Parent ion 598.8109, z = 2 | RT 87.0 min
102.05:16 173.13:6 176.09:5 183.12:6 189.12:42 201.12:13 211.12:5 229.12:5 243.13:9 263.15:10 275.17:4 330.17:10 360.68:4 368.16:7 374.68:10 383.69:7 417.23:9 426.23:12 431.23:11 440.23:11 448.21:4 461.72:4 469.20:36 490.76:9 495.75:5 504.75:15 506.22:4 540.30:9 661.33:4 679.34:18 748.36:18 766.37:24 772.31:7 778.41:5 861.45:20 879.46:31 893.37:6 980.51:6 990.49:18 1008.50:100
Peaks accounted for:
189.12,y2+ +VA
368.16,b3+ +TEH
469.20,b4+ +T
679.34,b6+ +PI
766.37,b7+ +S
383.69,b7++
879.46,b8+ +L
440.23,b8++
1008.50,b9+ +E
504.75,b9++
661.33,b6-H2O+
748.36,b7-H2O+
374.68,b7-H2O++
861.45,b8-H2O+
431.23,b8-H2O++
990.49,b9-H2O+
495.75,b9-H2O++
980.51,a9+
173.13,int. IS-CO
201.12,int. IS
229.12,int. EV
243.13,int. LE
330.17,int. SLE
540.30,int. PISLE
102.05,E immonium
Possible sequences:
1. TEHTPISLEVA	99%
Modifications: none | Elemental formula: C52H85N13O19 | Calculated monoisotopic mass: 1195.6085 Da | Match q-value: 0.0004 | Protein: Piwi domain-containing protein (HPBE_LOCUS10154, A0A183FQV4) | Protein positions: 121-131 | Precursor neutral mass: 1195.607 Da | Order not fixed by the main ion series: T1-H3, P5-I6, V10-A11

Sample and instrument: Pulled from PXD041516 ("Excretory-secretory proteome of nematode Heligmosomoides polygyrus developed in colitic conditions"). Species: Heligmosomoides polygyrus bakeri. Conditions of this sample: material: excretory-secretory products; time: L4 stage (6 days post infection). The peptides result from digestion with trypsin. The spectra were recorded on LTQ Orbitrap Elite.